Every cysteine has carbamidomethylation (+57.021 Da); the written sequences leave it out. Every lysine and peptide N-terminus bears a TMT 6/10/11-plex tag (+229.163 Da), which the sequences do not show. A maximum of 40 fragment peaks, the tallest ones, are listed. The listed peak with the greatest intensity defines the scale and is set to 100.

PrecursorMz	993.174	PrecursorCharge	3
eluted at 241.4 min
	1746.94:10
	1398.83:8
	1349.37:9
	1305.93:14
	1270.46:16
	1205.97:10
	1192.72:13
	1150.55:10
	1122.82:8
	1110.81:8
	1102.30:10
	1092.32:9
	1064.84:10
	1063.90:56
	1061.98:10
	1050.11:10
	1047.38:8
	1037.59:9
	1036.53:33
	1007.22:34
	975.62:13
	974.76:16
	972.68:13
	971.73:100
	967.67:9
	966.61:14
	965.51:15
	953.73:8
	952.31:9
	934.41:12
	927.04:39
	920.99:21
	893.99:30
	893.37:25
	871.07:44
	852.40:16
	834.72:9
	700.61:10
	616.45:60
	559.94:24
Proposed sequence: TSHTWFEIPAGTEVGVALGDLQASVY (very high, 99%)
PTMs: only the fixed ones
Elemental formula: C133[13C]4H206N31[15N]O42
Share of listed intensity explained: 60%
Bond coverage: 13 of 25
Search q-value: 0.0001
From protein: Sedoheptulokinase (Shpk, A6HGI8)
Species: Rattus norvegicus
Termini: one end was not made by the enzyme
What each peak is: [(852.40, "y8"), (965.51, "y9"), (1036.53, "y10"), (1192.72, "y12"), (1746.94, "y18"), (559.94, "b7²⁺"), (616.45, "b8²⁺"), (700.61, "b10²⁺"), (893.37, "b14²⁺"), (971.73, "b16²⁺"), (1007.22, "b17²⁺"), (1063.90, "b18²⁺"), (1092.32, "b19²⁺"), (1205.97, "b21²⁺"), (1270.46, "b22²⁺"), (1305.93, "b23²⁺"), (1349.37, "b24²⁺"), (1398.83, "b25²⁺"), (1037.59, "y10 M+1")]

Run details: Species: Rattus norvegicus. Liver homogenised, or plasma depleted of six abundant proteins; SDS denaturation, TCEP/iodoacetamide, acetone precipitation, trypsin/LysC digest, TMT labelling, high-pH reversed-phase fractionation into 8 fractions; nanoLC C18 75 cm, Orbitrap Fusion Lumos SPS-MS3. Experimental condition: strain: Han Wistar (RjHan:WI); time: 12 weeks on diet; diet: CDAA and CSAA animals mixed in one TMT plex. For digestion, trypsin was used. Precursors were fragmented using CID; instrument: Orbitrap Fusion Lumos. Fragment m/z values are accurate only to about 0.5.